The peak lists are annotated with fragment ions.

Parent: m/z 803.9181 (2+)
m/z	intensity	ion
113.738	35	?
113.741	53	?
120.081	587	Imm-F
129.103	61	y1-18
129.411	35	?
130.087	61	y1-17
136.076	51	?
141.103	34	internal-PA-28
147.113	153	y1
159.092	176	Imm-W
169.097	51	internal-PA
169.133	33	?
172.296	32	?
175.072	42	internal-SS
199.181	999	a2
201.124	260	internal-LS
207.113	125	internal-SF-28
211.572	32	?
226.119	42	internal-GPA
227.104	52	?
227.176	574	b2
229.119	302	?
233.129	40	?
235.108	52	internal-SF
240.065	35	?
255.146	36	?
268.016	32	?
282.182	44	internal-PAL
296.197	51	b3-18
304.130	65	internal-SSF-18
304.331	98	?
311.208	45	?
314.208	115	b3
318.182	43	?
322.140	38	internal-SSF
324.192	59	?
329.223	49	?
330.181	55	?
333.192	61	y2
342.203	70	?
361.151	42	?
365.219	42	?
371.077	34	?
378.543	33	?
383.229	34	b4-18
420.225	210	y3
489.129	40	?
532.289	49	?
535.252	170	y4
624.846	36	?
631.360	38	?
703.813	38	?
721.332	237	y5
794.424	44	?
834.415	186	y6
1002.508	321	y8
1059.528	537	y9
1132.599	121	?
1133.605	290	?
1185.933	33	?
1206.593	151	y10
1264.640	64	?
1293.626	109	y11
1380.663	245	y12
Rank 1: LLSSFGPALWDSWK
Confidence: very high
Not ruled out: none in contention
Modified residues: none; Molecular formula: C78H111N17O20; Monoisotopic mass: 1605.8191 Da; Mass error: +1.6 ppm; Share of listed intensity explained: 73%; Cleavages seen: 11 of 13; Order not fixed by the main ion series: P7-A8

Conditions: The enzyme used for digestion was trypsin. MS/MS acquired on Q Exactive.